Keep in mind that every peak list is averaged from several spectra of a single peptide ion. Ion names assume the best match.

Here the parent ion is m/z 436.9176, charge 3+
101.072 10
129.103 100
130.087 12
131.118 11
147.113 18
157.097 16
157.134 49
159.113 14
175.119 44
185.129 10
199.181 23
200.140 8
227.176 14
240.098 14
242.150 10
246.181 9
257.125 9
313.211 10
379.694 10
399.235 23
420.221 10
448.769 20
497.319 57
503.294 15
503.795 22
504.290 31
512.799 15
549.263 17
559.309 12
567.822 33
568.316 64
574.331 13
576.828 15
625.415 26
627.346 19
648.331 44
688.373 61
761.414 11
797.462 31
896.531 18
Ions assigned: y(1) 147.113 | y(4) 497.319 | y(5) 625.415 | y(5)^2+ 313.211 | y(7) 797.462 | y(7)^2+ 399.235 | y(8) 896.531 | y(8)^2+ 448.769 | y(9)^2+ 512.799 | y(10)^2+ 576.828 | b(1) 157.097 | y(1)-NH3 130.087 | y(9)-H2O^2+ 503.795 | y(9)-NH3^2+ 504.290 | y(10)-H2O^2+ 567.822 | y(10)-NH3^2+ 568.316 | a(1) 129.103 | internal QQ 257.125 | imm. Q 101.072
Plausible peptides:
1) (carb)-LQQVGDKPRPK - 99%
PTMs: carbamylation on the N-terminus
Elemental formula: C56H97N19O17
Matched intensity: 56%
Protein: Transcription termination/antitermination protein NusG (nusG, P0AFG0)

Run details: The origin of the sample is Escherichia coli. Ions fragmented via HCD.